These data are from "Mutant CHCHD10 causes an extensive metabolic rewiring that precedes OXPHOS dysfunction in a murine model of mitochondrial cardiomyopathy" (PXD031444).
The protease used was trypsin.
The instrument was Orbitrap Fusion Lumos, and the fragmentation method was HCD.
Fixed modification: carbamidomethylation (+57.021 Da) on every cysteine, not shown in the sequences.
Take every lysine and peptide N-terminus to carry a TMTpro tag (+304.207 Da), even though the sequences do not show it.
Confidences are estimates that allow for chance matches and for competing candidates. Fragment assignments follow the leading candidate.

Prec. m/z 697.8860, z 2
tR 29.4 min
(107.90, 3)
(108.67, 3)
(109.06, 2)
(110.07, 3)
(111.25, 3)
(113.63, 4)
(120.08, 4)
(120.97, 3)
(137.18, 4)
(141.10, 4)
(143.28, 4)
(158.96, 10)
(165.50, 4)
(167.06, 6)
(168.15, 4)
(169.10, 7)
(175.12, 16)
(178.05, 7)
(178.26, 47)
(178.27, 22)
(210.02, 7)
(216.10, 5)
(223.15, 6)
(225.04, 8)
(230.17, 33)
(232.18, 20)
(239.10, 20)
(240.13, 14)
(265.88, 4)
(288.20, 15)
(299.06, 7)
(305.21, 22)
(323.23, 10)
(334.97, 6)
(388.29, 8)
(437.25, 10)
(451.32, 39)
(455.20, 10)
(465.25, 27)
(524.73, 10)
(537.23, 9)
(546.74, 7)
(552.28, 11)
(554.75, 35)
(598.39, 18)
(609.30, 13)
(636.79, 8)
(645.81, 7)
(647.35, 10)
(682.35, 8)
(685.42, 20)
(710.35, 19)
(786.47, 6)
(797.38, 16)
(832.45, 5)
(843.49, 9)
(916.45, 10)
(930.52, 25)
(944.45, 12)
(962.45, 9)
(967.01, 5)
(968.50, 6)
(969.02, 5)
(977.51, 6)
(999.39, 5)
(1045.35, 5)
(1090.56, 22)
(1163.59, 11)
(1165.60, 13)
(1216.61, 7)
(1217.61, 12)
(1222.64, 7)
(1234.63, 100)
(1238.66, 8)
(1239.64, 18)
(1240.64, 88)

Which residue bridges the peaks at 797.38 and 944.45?
The match is phenylalanine (F): gap 147.07, residue mass 147.07.

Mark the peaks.
120.08: immonium F; 305.21: tag ion; 437.25: a1; 451.32: y1; 465.25: b1; 552.28: b2; 598.39: y2; 609.30: b3; 682.35: a4; 685.42: y3; 710.35: b4; 786.47: y4; 797.38: b5; 843.49: y5; 916.45: a6; 930.52: y6; 944.45: b6

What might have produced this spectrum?
CSGTSFK
ID confidence: almost certain

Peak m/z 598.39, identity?
m/z 598.39 corresponds to y2, i.e. the last 2 residues (FK), charge 1+.